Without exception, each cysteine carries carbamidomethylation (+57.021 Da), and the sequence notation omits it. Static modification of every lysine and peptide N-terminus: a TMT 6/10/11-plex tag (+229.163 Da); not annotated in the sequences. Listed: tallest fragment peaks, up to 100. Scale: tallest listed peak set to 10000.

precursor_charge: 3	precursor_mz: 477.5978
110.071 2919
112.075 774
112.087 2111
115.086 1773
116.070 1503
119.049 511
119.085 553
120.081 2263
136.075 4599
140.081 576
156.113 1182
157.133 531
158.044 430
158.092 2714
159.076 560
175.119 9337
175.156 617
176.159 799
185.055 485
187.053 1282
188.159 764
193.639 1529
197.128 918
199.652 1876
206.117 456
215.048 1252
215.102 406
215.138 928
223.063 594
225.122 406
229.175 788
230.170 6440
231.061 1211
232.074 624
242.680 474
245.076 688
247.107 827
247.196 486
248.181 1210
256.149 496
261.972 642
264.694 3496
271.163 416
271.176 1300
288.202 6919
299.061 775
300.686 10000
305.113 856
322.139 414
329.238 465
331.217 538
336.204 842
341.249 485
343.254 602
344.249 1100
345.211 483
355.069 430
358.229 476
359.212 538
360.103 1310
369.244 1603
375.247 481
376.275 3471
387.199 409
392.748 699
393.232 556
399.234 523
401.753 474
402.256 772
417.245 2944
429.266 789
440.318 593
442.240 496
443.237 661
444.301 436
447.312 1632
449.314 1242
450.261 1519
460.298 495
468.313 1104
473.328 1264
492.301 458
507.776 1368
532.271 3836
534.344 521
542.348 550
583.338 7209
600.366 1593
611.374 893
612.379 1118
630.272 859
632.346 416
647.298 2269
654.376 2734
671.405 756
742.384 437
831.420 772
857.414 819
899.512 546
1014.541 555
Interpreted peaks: 175.119 is y1 +R; 288.202 is y2 +I; 417.245 is y3 +E; 532.271 is y4 +D; 647.298 is y5 +N[Deamidated]; 831.420 is y7 +AL; 193.639 is b1++ +R; 600.366 is b3 +VD; 300.686 is b3++; 671.405 is b4 +A; 336.204 is b4++; 392.748 is b5++ +L; 899.512 is b6 +N[Deamidated]; 450.261 is b6++; 1014.541 is b7 +D; 507.776 is b7++; 158.092 is y1-NH3; 271.176 is y2-NH3; 399.234 is y3-H2O; 630.272 is y5-NH3; 468.313 is b2-NH3; 583.338 is b3-NH3; 654.376 is b4-NH3; 215.102 is int. VD; 231.061 is int. N[Deamidated]D; 245.076 is int. DE; 360.103 is int. N[Deamidated]DE; 112.087 is R-NH3 immonium; 230.170 is tag ion
Best candidate: RVDALN[Deamidated]DEIR (0.99)
Mods: deamidation on N6
Formula: C57[13C]4H104N17[15N]O21
Monoisotopic mass: 1429.7728 Da
Precursor mass error: -0.9 ppm
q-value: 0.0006
Species: Homo sapiens
Precursor neutral mass: 1429.772 Da
Stretches of unproven order: V2-D3

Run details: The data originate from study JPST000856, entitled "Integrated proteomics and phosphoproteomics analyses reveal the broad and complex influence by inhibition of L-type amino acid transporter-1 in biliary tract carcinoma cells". Biological source: Homo sapiens. Recorded for this sample: strain: KKU-100; material: biliary tract cancer cells; extract: whole proteome. The proteins were cleaved with trypsin. Recorded on Q Exactive.